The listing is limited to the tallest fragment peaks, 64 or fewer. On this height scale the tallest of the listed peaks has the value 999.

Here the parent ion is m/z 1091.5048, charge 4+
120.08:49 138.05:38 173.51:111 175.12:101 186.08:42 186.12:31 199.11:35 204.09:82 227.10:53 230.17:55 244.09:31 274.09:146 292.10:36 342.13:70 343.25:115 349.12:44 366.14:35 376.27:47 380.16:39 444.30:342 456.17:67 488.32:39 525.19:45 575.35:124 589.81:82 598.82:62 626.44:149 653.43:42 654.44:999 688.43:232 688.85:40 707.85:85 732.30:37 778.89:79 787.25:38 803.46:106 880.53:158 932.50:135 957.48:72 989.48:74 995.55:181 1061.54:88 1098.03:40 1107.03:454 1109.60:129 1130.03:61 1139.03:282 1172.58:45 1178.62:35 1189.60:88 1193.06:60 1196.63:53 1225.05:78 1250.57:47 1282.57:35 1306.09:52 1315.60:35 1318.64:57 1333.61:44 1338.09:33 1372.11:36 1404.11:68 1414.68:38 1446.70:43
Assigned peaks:
175.12,y1 +R
488.32,y4 +SLI
575.35,y5 +S
688.43,y6 +I
803.46,y7 +D
932.50,y8 +E
1061.54,y9 +E
1189.60,y10 +Q
1318.64,y11 +E
1446.70,y12 +Q
989.48,y16(2+)
1139.03,y19(2+) +PSD
1225.05,y21(2+) +GD
1282.57,y22(2+) +D
1404.11,y24(2+) +DQ
343.25,b1 +(tmt)-L
444.30,b2 +T
654.44,b4 +PL
880.53,b6 +PE
995.55,b7 +D
1109.60,b8 +N
1196.63,b9 +S
1172.58,y10-17
957.48,y16-64(2+)
1107.03,y19-64(2+)
1130.03,y19-18(2+)
1193.06,y21-64(2+)
1250.57,y22-64(2+)
1338.09,y23-17(2+)
1372.11,y24-64(2+)
1178.62,b9-18
626.44,a4
199.11,int. TP
227.10,int. PE
244.09,int. DQ
342.13,int. PED
349.12,int. NSM(ox)
456.17,int. PEDN
732.30,int. PSDRM(ox)E
230.17,cleaved tag
Peptide call: (tmt)-LTPLPEDNSM(ox)NVDQDGDPSDRM(ox)EVQEQEEDISSLIR
Reliability: 0.99
Modifications: a TMT 6/10/11-plex tag on the N-terminus, oxidation on M10 and oxidation on M22; Molecular formula: C175[13C]4H289N48[15N]O73S2; Precursor error: -1.2 ppm; Bonds covered: 22 of 35; Protein's organism: Homo sapiens; Stretches of unproven order: P3-L4, P5-E6, M10-V12, D13-Q14, G16-D17, P18-D20, R21-V24, S33-I35

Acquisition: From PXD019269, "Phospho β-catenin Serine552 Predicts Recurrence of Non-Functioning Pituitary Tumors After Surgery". The sample comes from Homo sapiens. Recorded for this sample: material: pituitary tumour tissue; clinical group: non-functioning pituitary tumour; extract: TiO2 phosphopeptide enrichment; tmt channels: non-invasive/non-recurrent (126), invasive (127, 129), recurrent (130); fraction: bRPLC fraction 12. Cleaved with trypsin. Instrument = LTQ Orbitrap; fragmentation = HCD.